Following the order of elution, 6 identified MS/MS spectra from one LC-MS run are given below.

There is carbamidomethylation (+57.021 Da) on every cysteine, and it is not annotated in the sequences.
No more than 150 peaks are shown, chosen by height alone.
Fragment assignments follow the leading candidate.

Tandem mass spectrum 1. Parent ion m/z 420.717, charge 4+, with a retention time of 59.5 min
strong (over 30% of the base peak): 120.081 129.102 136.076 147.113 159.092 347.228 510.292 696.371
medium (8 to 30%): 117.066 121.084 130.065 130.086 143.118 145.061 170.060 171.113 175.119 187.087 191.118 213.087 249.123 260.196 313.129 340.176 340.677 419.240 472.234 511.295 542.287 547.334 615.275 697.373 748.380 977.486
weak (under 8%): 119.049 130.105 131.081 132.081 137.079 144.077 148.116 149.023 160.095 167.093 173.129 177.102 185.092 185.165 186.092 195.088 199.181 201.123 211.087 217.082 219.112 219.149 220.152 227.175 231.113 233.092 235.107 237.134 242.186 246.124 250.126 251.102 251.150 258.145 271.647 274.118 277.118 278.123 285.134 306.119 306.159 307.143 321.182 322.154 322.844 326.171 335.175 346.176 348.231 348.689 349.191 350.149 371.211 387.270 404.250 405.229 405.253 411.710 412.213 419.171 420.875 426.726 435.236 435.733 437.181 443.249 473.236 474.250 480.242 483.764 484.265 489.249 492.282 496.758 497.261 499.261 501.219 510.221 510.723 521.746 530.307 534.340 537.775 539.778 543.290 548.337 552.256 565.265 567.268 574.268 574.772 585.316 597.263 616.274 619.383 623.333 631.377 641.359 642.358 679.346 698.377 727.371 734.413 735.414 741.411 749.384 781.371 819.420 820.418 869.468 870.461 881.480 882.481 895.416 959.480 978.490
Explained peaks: 120.081 b2-H2O²⁺ | 175.119 y1 | 271.647 y4²⁺ | 306.159 y2 | 321.182 y5²⁺ | 322.844 y8³⁺ | 405.229 y3 | 426.726 y7-NH3²⁺ | 435.236 y7²⁺ | 483.764 y8²⁺ | 484.265 y8²⁺ iso1 | 542.287 y4 | 543.290 y4 iso1 | 597.263 b6-H2O | 615.275 b6 | 616.274 b6 iso1 | 641.359 y5 | 642.358 y5 iso1 | 679.346 b13-NH3²⁺ | 869.468 y7
Top candidate: KQGDEGVPDLVHVMR, 0.99
PTMs: none
Bond coverage: 8 of 14
From protein: Protein phosphatase 1A (ppm1aa, A0A8C4GWF7)
Protein positions: 323-337
Neutral mass: 1678.839 Da
Order not fixed by the main ion series: K1-G6, D9-L10

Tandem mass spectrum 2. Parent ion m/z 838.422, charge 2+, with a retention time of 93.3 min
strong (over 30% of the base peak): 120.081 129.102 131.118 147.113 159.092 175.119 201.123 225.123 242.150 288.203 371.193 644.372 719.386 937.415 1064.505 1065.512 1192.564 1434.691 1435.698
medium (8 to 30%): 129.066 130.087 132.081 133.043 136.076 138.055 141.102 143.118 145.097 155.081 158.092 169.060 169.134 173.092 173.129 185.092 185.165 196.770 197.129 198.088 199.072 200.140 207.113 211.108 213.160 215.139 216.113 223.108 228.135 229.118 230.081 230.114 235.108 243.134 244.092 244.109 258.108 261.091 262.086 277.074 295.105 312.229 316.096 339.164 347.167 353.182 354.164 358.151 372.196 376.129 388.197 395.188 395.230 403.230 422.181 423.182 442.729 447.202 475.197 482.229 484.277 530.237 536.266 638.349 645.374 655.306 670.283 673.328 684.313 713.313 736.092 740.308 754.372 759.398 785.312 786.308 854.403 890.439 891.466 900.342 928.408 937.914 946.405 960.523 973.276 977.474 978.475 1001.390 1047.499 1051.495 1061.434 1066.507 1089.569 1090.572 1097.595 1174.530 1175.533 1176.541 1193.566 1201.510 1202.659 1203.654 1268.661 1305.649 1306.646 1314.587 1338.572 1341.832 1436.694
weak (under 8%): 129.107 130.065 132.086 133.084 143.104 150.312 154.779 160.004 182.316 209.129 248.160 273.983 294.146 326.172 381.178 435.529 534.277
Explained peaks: 158.092 y1-NH3 | 175.119 y1 | 225.123 b2-NH3 | 242.150 b2 | 288.203 y2 | 353.182 b3-H2O | 354.164 b3-NH3 | 371.193 b3 | 372.196 b3 iso1 | 403.230 y3 | 484.277 b4 | 644.372 y5 | 645.374 y5 iso1 | 759.398 y6 | 890.439 y7 | 977.474 y8 | 978.475 y8 iso1 | 1064.505 y9 | 1065.512 y9 iso1 | 1066.507 y9 iso2 | 1192.564 y10 | 1193.566 y10 iso1 | 1305.649 y11 | 1306.646 y11 iso1 | 1434.691 y12 | 1435.698 y12 iso1 | 1436.694 y12 iso2
Top candidate: LQELQSSMDQLDLR, 0.99
PTMs: none
Bond coverage: 11 of 13
From protein: Utrophin (utrn, A0A8C4ESG3)
Protein positions: 2820-2833
Neutral mass: 1674.829 Da
Order not fixed by the main ion series: L1-Q2, Q10-L11

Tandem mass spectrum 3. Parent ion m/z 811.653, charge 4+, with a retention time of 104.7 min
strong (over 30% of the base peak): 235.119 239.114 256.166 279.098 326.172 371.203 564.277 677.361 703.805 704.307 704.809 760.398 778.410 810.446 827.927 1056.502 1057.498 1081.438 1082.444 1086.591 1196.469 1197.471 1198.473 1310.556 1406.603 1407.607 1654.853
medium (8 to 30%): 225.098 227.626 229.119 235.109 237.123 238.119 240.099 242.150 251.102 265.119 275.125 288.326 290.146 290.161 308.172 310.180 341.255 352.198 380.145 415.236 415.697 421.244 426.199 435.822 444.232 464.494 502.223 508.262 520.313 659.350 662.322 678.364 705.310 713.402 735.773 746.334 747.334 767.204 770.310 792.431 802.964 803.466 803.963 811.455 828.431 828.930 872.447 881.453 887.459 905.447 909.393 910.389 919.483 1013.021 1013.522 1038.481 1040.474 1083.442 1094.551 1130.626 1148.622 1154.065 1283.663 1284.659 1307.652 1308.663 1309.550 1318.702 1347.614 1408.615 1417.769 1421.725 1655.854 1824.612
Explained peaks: 239.114 b2 | 242.150 GAL internal | 326.172 LPD internal | 352.198 b3 | 371.203 y3 | 380.145 TYD internal | 508.262 y4 | 564.277 b5 | 659.350 b6-H2O | 662.322 PHINAE internal | 677.361 b6 | 678.364 b6 iso1 | 705.310 PDLTYD internal | 760.398 b7-H2O | 778.410 b7 | 827.927 y14²⁺ | 828.431 y14²⁺ iso1 | 828.930 y14²⁺ iso2 | 1013.021 y18²⁺ | 1013.522 y18²⁺ iso1 | 1038.481 b9-H2O | 1056.502 b9 | 1057.498 b9 iso1 | 1094.551 y19²⁺ | 1307.652 y11 | 1308.663 y11 iso1 | 1347.614 b12 | 1654.853 y14 | 1655.854 y14 iso1
Top candidate: HTLPDLTYDYGALEPHINAEIMQLHHSK, 0.90
PTMs: none
Bond coverage: 12 of 27
Neutral mass: 3242.583 Da
Order not fixed by the main ion series: H1-T2, P4-D5, Y8-D9, G11-A12, L13-E14, P15-I17, N18-L24, H26-K28

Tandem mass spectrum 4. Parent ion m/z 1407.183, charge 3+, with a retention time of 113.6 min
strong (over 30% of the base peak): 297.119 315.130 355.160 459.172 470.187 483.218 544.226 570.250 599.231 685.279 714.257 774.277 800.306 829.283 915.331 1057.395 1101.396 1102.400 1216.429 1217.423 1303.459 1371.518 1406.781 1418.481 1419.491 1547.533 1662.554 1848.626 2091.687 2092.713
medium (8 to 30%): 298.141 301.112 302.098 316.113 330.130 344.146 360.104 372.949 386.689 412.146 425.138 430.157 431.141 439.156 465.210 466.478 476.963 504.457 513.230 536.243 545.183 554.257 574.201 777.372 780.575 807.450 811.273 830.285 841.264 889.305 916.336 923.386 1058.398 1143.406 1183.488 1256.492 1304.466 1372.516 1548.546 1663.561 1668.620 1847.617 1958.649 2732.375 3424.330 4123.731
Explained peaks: 297.119 b4-H2O | 301.112 GQD internal | 302.098 ADD internal | 315.130 b4 | 316.113 DAE internal | 330.130 DDV internal | 344.146 DDL internal | 355.160 PAAD internal | 360.104 DDE internal | 425.138 DDGH internal | 430.157 DEGQ internal | 431.141 ADDE internal | 439.156 GHDE internal | 459.172 DDLD internal | 465.210 b6-H2O | 470.187 PAADD internal | 483.218 b6 | 513.230 y4 | 536.243 b7-H2O | 554.257 b7 | 570.250 y5 | 599.231 PAADDE internal | 685.279 y6 | 800.306 y7 | 915.331 y8 | 916.336 y8 iso1 | 1101.396 y10 | 1102.400 y10 iso1 | 1143.406 b12 | 1216.429 y11 | 1217.423 y11 iso1 | 1256.492 b13 | 1303.459 y12 | 1304.466 y12 iso1 | 1371.518 b14 | 1372.516 b14 iso1 | 1418.481 y13 | 1419.491 y13 iso1 | 1547.533 y14 | 1548.546 y14 iso1 | 1662.554 y15 | 1663.561 y15 iso1 | 1668.620 b17-H2O | 1847.617 y17 | 1848.626 y17 iso1 | 1958.649 y18-H2O | 2091.687 y19
Top candidate: EGGAPAADDEDDLDAEDLDDVDEGQDEDSDGEDDDGHDEL, 0.90
PTMs: none
Bond coverage: 19 of 39
From protein: Protein disulfide-isomerase (PDI, U3LS30)
Protein positions: 474-513
Neutral mass: 4218.527 Da
Order not fixed by the main ion series: E1-A4, P5-A6, D8-D12, A15-V21, D22-E23, G24-Q25, G31-E32, H37-L40

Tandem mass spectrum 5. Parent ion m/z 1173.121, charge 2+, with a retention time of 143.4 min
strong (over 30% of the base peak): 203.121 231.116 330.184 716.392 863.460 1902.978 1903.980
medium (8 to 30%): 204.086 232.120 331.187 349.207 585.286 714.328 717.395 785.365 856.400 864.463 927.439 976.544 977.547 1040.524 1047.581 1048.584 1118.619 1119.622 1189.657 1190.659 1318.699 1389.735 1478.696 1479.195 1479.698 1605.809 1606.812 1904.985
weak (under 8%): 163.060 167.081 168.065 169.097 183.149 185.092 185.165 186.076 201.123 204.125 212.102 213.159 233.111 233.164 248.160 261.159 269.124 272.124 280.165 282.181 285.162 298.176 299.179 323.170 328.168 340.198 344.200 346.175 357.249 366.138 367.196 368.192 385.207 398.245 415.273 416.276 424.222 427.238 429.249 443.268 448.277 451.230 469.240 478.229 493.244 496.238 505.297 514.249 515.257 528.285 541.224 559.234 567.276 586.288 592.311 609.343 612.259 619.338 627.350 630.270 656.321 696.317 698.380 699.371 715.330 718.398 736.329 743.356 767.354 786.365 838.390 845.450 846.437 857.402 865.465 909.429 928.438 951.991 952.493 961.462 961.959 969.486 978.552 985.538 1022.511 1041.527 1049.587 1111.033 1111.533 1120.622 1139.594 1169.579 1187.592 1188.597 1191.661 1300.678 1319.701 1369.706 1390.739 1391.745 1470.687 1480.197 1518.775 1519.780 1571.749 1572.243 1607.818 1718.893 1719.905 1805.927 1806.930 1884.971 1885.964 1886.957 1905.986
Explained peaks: 167.081 PS-H2O internal | 185.092 PS internal | 185.165 VI-CO internal | 201.123 SL internal | 203.121 a2 | 204.125 a2 iso1 | 212.102 PN internal | 213.159 VI internal | 231.116 b2 | 232.120 b2 iso1 | 233.164 LF-CO internal | 248.160 y2 | 261.159 LF internal | 269.124 PNG internal | 272.124 AEA internal | 280.165 IPS-H2O internal | 298.176 IPS internal | 299.179 IPS internal iso1 | 330.184 b3 | 331.187 b3 iso1 | 344.200 MVI internal | 349.207 y3 | 368.192 PNGV internal | 385.207 PSLS internal | 415.273 a4 | 416.276 a4 iso1 | 429.249 ALFP internal | 443.268 b4 | 448.277 y4 | 469.240 PNGVT internal | 505.297 y5 | 514.249 PSLSE internal | 515.257 PSLSE internal iso1 | 585.286 PSLSEA internal | 586.288 PSLSEA internal iso1 | 609.343 b6-H2O | 619.338 y6 | 627.350 b6 | 698.380 y7-H2O | 699.371 y7-NH3 | 716.392 y7 | 717.395 y7 iso1 | 718.398 y7 iso2 | 845.450 y8-H2O | 846.437 y8-NH3 | 863.460 y8 | 864.463 y8 iso1 | 865.465 y8 iso2 | 951.991 y19²⁺ | 952.493 y19²⁺ iso1 | 976.544 y9 | 977.547 y9 iso1 | 978.552 y9 iso2 | 1047.581 y10 | 1048.584 y10 iso1 | 1049.587 y10 iso2 | 1118.619 y11 | 1119.622 y11 iso1 | 1120.622 y11 iso2 | 1189.657 y12 | 1190.659 y12 iso1 | 1191.661 y12 iso2 | 1300.678 y13-H2O | 1318.699 y13 | 1319.701 y13 iso1 | 1369.706 b14 | 1389.735 y14 | 1390.739 y14 iso1 | 1391.745 y14 iso2 | 1518.775 y15 | 1519.780 y15 iso1 | 1605.809 y16 | 1606.812 y16 iso1 | 1607.818 y16 iso2 | 1718.893 y17 | 1719.905 y17 iso1 | 1805.927 y18 | 1806.930 y18 iso1 | 1884.971 y19-H2O | 1885.964 y19-NH3 | 1886.957 y19-NH3 iso1 | 1902.978 y19 | 1903.980 y19 iso1 | 1904.985 y19 iso2 | 1905.986 y19 iso3
Top candidate: VMVIPSLSEAEAAALFPNGVTTK, 0.99
PTMs: none
Bond coverage: 20 of 22
Neutral mass: 2344.227 Da
Order not fixed by the main ion series: V1-M2, T22-K23

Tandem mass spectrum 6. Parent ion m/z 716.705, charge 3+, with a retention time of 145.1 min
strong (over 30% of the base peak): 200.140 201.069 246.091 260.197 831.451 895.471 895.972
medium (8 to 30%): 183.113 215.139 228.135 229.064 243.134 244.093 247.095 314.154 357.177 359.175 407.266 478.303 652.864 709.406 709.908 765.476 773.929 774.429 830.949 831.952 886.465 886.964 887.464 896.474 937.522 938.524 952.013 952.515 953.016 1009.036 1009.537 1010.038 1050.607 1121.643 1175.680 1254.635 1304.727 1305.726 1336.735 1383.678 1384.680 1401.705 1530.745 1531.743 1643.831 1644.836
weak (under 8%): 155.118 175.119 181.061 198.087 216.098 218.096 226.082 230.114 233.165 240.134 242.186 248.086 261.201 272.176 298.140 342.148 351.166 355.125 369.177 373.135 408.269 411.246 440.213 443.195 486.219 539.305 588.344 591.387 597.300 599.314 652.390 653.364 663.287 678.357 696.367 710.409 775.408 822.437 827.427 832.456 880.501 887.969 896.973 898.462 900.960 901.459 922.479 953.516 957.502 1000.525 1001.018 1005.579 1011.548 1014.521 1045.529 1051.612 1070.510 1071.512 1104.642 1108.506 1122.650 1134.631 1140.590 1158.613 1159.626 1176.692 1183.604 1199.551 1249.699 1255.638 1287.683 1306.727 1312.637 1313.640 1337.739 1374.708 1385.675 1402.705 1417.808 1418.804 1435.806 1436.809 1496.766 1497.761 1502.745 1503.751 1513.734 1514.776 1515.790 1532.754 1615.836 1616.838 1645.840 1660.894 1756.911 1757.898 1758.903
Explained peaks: 215.139 IE-CO internal | 216.098 EN-CO internal | 218.096 a2 | 226.082 EN-H2O internal | 229.064 b2-NH3 | 242.186 y2-H2O | 243.134 IE internal | 244.093 EN internal | 246.091 b2 | 247.095 b2 iso1 | 260.197 y2 | 261.201 y2 iso1 | 342.148 b3-NH3 | 355.125 ENE-H2O internal | 357.177 NIE internal | 359.175 b3 | 373.135 ENE internal | 407.266 y3 | 408.269 y3 iso1 | 478.303 y4 | 486.219 IENE internal | 588.344 y10²⁺ | 591.387 y5 | 652.864 y11²⁺ | 653.364 y11²⁺ iso1 | 709.406 y12²⁺ | 709.908 y12²⁺ iso1 | 710.409 y12²⁺ iso2 | 773.929 y13²⁺ | 774.429 y13²⁺ iso1 | 822.437 y14-NH3²⁺ | 830.949 y14²⁺ | 831.451 y14²⁺ iso1 | 831.952 y14²⁺ iso2 | 832.456 y14²⁺ iso3 | 886.465 y15-H2O²⁺ | 886.964 y15-H2O²⁺ iso1 | 887.464 y15-H2O²⁺ iso2 | 887.969 y15-H2O²⁺ iso3 | 895.471 y15²⁺ | 895.972 y15²⁺ iso1 | 896.474 y15²⁺ iso2 | 896.973 y15²⁺ iso3 | 952.013 y16²⁺ | 952.515 y16²⁺ iso1 | 953.016 y16²⁺ iso2 | 953.516 y16²⁺ iso3 | 1000.525 y17-NH3²⁺ | 1001.018 y17-NH3²⁺ iso1 | 1005.579 y8 | 1009.036 y17²⁺ | 1009.537 y17²⁺ iso1 | 1010.038 y17²⁺ iso2 | 1104.642 y9 | 1175.680 y10 | 1176.692 y10 iso1 | 1304.727 y11 | 1305.726 y11 iso1 | 1306.727 y11 iso2 | 1417.808 y12 | 1418.804 y12 iso1 | 1660.894 y14
Top candidate: MNIENEIEAVREELAFLK, 0.99
PTMs: none
Bond coverage: 14 of 17
Neutral mass: 2147.093 Da
Order not fixed by the main ion series: R11-E13, L17-K18
Apparently also in the isolation window: QVSAAASVVSQALGDLLQHVR, charge 3, m/z 717.07; its peaks: 175.119 y1 | 228.135 b2 | 411.246 y3 | 539.305 y4 | 652.390 y5 | 765.476 y6 | 880.501 y7 | 937.522 y8 | 1050.607 y9 | 1121.643 y10 | 1249.699 y11 | 1336.735 y12 | 1435.806 y13

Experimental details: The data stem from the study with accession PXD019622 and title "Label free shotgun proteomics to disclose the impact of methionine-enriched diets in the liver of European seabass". Sample organism: Dicentrarchus labrax. Sample details: material: liver; time: 85 days of feeding. For digestion, trypsin was used. Mass spectrometer used: Q Exactive.